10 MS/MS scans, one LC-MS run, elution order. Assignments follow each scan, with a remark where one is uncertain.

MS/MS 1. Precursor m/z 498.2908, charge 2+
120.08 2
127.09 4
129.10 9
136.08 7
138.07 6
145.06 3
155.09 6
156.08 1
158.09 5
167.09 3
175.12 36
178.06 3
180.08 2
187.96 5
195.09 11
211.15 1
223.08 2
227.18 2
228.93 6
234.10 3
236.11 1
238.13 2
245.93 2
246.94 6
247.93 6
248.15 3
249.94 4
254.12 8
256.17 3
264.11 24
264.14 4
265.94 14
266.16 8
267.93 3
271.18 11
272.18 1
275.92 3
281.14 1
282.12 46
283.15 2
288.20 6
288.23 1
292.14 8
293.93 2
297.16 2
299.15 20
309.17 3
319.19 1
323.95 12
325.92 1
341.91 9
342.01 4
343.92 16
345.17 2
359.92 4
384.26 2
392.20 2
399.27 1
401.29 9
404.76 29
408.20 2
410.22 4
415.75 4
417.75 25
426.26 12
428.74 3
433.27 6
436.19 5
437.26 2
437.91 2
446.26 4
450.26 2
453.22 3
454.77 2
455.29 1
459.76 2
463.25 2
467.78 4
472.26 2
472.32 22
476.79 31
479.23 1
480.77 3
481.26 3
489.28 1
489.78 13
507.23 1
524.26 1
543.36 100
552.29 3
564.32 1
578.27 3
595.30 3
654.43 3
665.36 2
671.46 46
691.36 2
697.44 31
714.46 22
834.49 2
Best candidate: SGHK[Carbamyl]AAIIR, probability 90%
Annotated peaks:
- 543.36: y_5+
- 282.12: b_3+
- 175.12: y_1+
- 697.44: y_6-NH3+
- 417.75: y_7-NH3++
- 264.11: b_3-H2O+
- 472.32: y_4+
- 714.46: y_6+
- 489.78: prec-NH3++
- 426.26: y_7++
- 195.09: GH internal
- 271.18: y_2-NH3+
- 401.29: y_3+
- 254.12: a_3+
- 288.20: y_2+
- 158.09: y_1-NH3+
- 436.19: b_4-NH3+
- 446.26: y_8-NH3++
- 595.30: b_6+
- 453.22: b_4+
- 256.17: AAI internal
- 578.27: b_6-NH3+
- 167.09: GH-CO internal
- 309.17: HK[Carbamyl] internal
- 145.06: b_2+
- 384.26: y_3-NH3+
- 834.49: y_7-NH3+
- 691.36: b_7-NH3+
- 227.18: II internal
- 454.77: y_8++
- 489.28: prec-H2O++
- 524.26: b_5+
- 507.23: b_5-NH3+

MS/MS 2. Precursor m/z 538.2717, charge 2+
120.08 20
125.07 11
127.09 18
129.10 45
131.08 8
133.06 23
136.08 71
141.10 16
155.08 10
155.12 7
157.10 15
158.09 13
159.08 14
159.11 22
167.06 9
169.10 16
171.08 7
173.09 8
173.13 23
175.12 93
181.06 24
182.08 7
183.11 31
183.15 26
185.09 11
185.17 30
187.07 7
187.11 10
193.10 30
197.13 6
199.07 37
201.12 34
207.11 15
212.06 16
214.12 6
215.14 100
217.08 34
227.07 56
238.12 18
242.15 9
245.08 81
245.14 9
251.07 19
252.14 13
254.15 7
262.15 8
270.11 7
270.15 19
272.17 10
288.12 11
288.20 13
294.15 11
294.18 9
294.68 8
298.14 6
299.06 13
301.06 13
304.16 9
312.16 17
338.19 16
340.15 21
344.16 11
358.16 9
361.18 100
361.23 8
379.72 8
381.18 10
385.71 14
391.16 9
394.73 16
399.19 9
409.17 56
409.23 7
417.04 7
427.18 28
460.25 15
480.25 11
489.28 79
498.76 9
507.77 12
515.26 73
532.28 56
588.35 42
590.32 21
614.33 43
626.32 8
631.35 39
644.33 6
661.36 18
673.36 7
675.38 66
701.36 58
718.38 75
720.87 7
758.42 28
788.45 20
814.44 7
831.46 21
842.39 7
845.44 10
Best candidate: no reliable match

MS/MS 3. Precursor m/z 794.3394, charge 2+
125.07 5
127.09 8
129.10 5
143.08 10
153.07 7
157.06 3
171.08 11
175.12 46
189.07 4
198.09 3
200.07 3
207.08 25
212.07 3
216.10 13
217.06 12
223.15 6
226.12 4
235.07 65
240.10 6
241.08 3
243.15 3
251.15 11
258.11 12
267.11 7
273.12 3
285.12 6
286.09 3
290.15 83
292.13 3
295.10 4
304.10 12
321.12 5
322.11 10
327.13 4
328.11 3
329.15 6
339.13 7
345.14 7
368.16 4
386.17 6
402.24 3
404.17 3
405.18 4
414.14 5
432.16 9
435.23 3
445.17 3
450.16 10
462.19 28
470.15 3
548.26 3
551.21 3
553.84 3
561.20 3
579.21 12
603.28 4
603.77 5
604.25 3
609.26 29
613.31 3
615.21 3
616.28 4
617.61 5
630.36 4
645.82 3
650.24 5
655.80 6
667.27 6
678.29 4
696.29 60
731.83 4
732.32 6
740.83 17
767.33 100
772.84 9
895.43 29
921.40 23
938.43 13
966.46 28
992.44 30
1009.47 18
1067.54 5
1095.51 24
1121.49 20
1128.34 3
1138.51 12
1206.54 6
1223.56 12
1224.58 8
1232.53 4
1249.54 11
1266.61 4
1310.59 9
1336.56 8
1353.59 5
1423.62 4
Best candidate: M[Oxidation]SSQEAK[Carbamyl]ASFGDDR, probability 90%
Annotated peaks:
- 767.33: y_7+
- 290.15: y_2+
- 235.07: b_2+
- 696.29: y_6+
- 175.12: y_1+
- 992.44: y_9-NH3+
- 609.26: y_5+
- 462.19: y_4+
- 207.08: a_2+
- 921.40: y_8-NH3+
- 1121.49: y_10-NH3+
- 1009.47: y_9+
- 938.43: y_8+
- 216.10: SQ internal
- 258.11: b_3-CH4SO+
- 304.10: b_3-H2O+
- 217.06: b_2-H2O+
- 1138.51: y_10+
- 579.21: b_5+
- 1249.54: y_11-NH3+
- 171.08: b_2-CH4SO+
- 450.16: b_4+
- 322.11: b_3+
- 432.16: b_4-H2O+
- 1336.56: y_12-NH3+
- 345.14: SQE internal
- 329.15: QEA internal
- 386.17: b_4-CH4SO+
- 1353.59: y_12+
- 650.24: b_6+
- 327.13: SQE-H2O internal
- 678.29: y_6-H2O+
- 405.18: y_3+
- 1423.62: y_13-NH3+
- 243.15: AK[Carbamyl] internal
- 273.12: y_2-NH3+
- 445.17: y_4-NH3+
- 198.09: SQ-H2O internal
- 561.20: b_5-H2O+
- 292.13: SFG internal

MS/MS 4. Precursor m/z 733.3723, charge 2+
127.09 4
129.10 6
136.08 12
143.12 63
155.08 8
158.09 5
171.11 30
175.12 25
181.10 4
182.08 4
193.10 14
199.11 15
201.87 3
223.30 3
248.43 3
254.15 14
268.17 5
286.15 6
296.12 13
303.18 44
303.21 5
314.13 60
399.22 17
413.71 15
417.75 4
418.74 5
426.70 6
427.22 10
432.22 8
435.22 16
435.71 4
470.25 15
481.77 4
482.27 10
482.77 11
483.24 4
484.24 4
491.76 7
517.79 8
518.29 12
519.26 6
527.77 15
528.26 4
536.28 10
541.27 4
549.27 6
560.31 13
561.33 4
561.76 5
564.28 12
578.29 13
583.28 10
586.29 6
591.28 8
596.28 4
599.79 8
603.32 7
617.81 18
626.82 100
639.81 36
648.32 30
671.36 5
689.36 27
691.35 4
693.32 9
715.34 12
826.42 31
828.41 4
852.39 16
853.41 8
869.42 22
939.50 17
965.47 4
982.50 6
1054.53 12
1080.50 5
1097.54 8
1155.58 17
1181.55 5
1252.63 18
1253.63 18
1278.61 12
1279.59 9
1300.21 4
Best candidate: GIPTDLHEK[Carbamyl]EQR, probability 40% / [Carbamyl]-GIPTDLHEKEQR, probability 25% / something else, probability 35%
Localization is not certain.
Annotated peaks, taking the likeliest candidate:
- 143.12: a_2+
- 314.13: PTD internal
- 303.18: y_2+
- 639.81: y_10-NH3++
- 171.11: b_2+
- 648.32: y_10++
- 175.12: y_1+
- 869.42: y_6+
- 852.39: y_6-NH3+
- 435.22: y_6++
- 296.12: PTD-H2O internal
- 1278.61: y_10-NH3+
- 715.34: y_5-NH3+
- 564.28: PTDLH internal
- 427.22: IPTD internal
- 693.32: PTDLHE internal
- 1097.54: y_8+
- 432.22: y_3+
- 591.28: y_9-NH3++
- 599.79: y_9++
- 491.76: y_7++
- 603.32: y_4+
- 586.29: y_4-NH3+
- 549.27: y_8++
- 982.50: y_7+
- 426.70: y_6-NH3++
- 286.15: y_2-NH3+
- 268.17: b_3+
- 1080.50: y_8-NH3+
- 1181.55: y_9-NH3+
- 158.09: y_1-NH3+
- 484.24: b_5+
- 965.47: y_7-NH3+
- 483.24: y_7-NH3++

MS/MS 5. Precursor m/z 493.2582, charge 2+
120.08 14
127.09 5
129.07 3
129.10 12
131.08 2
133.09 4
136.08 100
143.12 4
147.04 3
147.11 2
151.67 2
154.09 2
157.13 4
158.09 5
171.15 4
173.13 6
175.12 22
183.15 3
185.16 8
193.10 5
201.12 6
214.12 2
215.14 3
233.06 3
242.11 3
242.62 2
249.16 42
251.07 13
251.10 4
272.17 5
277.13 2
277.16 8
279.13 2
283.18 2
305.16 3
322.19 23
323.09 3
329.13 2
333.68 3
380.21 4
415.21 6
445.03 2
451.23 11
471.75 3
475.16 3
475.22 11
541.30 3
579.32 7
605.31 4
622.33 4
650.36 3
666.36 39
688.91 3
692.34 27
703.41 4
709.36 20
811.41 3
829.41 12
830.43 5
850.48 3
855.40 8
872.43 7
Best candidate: LYSK[Carbamyl]EFR, probability 90%
Annotated peaks:
- 136.08: imm. Y
- 249.16: a_2+
- 692.34: y_5-NH3+
- 322.19: y_2+
- 175.12: y_1+
- 709.36: y_5+
- 120.08: imm. F
- 451.23: y_3+
- 855.40: y_6-NH3+
- 277.16: b_2+
- 872.43: y_6+
- 158.09: y_1-NH3+
- 605.31: y_4-NH3+
- 251.10: YS internal
- 622.33: y_4+
- 305.16: y_2-NH3+
- 811.41: b_6+

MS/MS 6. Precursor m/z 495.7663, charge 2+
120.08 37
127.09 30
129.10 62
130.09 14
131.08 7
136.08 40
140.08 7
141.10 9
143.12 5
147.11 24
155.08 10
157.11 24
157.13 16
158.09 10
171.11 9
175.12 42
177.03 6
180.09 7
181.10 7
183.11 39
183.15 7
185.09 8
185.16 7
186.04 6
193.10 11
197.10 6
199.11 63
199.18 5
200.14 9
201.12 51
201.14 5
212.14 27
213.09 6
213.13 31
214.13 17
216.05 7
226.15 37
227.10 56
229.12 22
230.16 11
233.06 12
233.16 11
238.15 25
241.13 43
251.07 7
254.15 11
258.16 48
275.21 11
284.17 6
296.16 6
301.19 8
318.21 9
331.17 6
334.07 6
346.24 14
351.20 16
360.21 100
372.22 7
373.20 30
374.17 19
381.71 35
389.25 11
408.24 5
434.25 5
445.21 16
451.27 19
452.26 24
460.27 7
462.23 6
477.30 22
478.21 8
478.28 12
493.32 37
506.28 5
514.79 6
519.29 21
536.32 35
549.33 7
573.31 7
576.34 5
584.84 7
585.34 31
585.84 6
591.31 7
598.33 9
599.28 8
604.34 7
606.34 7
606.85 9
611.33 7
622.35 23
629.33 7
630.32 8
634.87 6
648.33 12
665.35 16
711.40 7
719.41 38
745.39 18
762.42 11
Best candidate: LDPEFAK[Carbamyl]K, probability 90%
Annotated peaks:
- 129.10: y_1-H2O+
- 201.12: a_2+
- 120.08: imm. F
- 381.71: y_6++
- 536.32: y_4+
- 373.20: y_6-NH3++
- 147.11: y_1+
- 229.12: b_2+
- 519.29: y_4-NH3+
- 374.17: PEF internal
- 745.39: y_6-NH3+
- 445.21: PEFA internal
- 130.09: y_1-NH3+
- 648.33: y_5-NH3+
- 389.25: y_3+
- 762.42: y_6+
- 318.21: y_2+
- 301.19: y_2-NH3+
- 372.22: y_3-NH3+

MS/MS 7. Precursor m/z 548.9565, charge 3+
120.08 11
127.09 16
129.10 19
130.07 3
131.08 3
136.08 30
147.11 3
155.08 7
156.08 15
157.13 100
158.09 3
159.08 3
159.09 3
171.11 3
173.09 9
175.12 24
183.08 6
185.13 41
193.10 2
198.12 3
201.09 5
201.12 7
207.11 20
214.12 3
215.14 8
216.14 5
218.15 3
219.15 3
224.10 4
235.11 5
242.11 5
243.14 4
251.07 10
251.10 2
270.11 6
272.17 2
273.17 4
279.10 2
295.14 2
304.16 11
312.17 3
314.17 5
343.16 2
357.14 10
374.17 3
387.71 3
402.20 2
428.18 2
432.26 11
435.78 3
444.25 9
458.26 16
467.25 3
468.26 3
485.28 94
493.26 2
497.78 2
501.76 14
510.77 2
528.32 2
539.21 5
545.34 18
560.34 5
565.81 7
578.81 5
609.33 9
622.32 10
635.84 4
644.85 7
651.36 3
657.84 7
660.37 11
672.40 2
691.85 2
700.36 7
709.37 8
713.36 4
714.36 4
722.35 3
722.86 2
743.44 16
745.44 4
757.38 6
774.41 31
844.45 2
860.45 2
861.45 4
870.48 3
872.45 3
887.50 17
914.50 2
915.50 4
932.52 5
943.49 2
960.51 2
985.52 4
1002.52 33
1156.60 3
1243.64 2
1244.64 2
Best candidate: unassigned

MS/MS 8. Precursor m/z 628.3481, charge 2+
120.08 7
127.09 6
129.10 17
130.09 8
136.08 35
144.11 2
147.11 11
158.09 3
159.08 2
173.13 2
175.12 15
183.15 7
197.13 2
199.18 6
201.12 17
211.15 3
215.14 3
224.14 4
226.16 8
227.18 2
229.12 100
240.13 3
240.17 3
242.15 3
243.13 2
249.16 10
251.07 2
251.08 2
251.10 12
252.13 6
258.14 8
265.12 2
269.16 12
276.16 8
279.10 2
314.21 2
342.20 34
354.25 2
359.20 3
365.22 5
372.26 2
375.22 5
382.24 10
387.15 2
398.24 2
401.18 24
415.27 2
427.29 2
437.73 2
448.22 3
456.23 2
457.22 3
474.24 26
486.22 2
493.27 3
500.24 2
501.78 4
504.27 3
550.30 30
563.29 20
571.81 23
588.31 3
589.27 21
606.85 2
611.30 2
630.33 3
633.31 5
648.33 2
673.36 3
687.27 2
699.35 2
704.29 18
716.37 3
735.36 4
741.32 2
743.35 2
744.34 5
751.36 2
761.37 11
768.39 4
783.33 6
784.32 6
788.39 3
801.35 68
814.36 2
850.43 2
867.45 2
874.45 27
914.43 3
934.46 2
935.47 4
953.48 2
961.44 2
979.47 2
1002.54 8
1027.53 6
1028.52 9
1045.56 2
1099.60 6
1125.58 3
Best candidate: IPK[Carbamyl]IQEEVEK, probability 85% / something else, probability 15%
Annotated peaks:
- 874.45: y_7+
- 571.81: y_9++
- 563.29: y_9-NH3++
- 129.10: y_1-H2O+
- 761.37: y_6+
- 147.11: y_1+
- 382.24: b_3+
- 1028.52: y_8-NH3+
- 130.09: y_1-NH3+
- 276.16: y_2+
- 258.14: y_2-H2O+
- 183.15: a_2+
- 744.34: y_6-NH3+
- 633.31: y_5+
- 365.22: b_3-NH3+
- 375.22: y_3+
- 768.39: PK[Carbamyl]IQEE internal
- 504.27: y_4+
- 1125.58: y_9-NH3+
- 211.15: b_2+
- 1045.56: y_8+
- 387.15: QEE internal
- 500.24: IQEE internal
- 486.22: QEEV internal
- 743.35: y_6-H2O+
- 437.73: y_7++
- 354.25: a_3+

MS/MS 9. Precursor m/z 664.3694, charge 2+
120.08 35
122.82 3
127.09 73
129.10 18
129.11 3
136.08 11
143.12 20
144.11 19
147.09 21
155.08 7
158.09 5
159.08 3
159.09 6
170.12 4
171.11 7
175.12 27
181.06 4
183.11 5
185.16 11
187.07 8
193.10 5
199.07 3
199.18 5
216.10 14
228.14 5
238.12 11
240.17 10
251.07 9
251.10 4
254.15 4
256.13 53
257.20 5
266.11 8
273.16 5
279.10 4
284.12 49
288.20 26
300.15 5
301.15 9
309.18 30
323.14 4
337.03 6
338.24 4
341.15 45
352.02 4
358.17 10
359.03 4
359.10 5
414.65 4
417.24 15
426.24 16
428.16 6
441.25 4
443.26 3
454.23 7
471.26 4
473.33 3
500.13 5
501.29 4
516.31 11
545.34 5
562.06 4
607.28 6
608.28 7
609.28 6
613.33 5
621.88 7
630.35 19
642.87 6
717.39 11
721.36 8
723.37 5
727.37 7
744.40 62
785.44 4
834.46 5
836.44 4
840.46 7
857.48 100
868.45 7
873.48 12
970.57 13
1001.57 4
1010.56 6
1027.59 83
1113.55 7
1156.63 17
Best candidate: K[Carbamyl]EGILNNVELR, probability 80% / [Carbamyl]-KEGILNNVELR, probability 5%
Localization is not certain.
Annotated peaks, taking the likeliest candidate:
- 857.48: y_7+
- 1027.59: y_9+
- 744.40: y_6+
- 284.12: b_2-NH3+
- 341.15: b_3-NH3+
- 175.12: y_1+
- 288.20: y_2+
- 143.12: GI-CO internal
- 630.35: y_5+
- 144.11: a_1+
- 1156.63: y_10+
- 417.24: y_3+
- 970.57: y_8+
- 516.31: y_4+
- 358.17: b_3+
- 301.15: b_2+
- 187.07: EG internal
- 840.46: y_7-NH3+
- 171.11: GI internal
- 727.37: y_6-NH3+
- 454.23: b_4-NH3+
- 1010.56: y_9-NH3+
- 300.15: EGI internal
- 613.33: y_5-NH3+
- 158.09: y_1-NH3+
- 273.16: a_2+
- 228.14: LN internal
- 471.26: b_4+
- 159.08: EG-CO internal
- 443.26: a_4+

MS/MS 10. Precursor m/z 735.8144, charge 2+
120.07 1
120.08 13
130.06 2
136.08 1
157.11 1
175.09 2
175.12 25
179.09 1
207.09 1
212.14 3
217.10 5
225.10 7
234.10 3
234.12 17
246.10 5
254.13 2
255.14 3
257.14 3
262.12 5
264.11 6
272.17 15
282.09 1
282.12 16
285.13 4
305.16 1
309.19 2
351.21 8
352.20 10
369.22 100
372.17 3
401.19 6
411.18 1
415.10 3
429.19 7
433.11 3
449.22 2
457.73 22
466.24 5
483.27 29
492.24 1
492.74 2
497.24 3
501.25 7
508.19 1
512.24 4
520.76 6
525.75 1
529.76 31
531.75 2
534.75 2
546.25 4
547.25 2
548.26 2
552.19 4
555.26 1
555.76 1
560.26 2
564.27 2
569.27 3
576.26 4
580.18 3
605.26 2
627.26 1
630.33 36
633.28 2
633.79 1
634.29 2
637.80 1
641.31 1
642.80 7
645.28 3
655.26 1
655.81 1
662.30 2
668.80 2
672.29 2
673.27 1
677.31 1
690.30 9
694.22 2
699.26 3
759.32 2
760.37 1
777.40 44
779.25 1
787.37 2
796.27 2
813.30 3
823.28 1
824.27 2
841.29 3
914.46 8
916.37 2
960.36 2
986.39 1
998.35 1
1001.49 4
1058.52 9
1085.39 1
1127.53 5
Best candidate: NFC[+47.9847]GSHFFNPPR, probability 40% / something else, probability 60%
Annotated peaks:
- 369.22: y_3+
- 777.40: y_6+
- 630.33: y_5+
- 529.76: y_9++
- 483.27: y_4+
- 175.12: y_1+
- 457.73: y_7++
- 234.12: a_2+
- 282.12: GSH internal
- 272.17: y_2+
- 120.08: imm. F
- 352.20: y_3-NH3+
- 1058.52: y_9+
- 914.46: y_7+
- 351.21: y_3-H2O+
- 429.19: GSHF internal
- 501.25: y_8++
- 225.10: SH internal
- 264.11: GSH-H2O internal
- 520.76: y_9-H2O++
- 466.24: y_4-NH3+
- 262.12: b_2+
- 285.13: HF internal
- 1001.49: y_8+
- 257.14: HF-CO internal
- 433.11: C[+47.9847]GSH internal
- 841.29: b_7+
- 255.14: y_2-NH3+
- 372.17: SHF internal
- 813.30: a_7+
- 605.26: y_10++
- 824.27: b_7-NH3+
- 449.22: y_7-NH3++
- 694.22: b_6+
- 492.74: y_8-NH3++
- 1085.39: b_9-NH3+
- 207.09: SH-H2O internal
- 760.37: y_6-NH3+
- 823.28: b_7-H2O+
- 157.11: y_1-H2O+
- 492.24: y_8-H2O++

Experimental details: Enzyme: trypsin.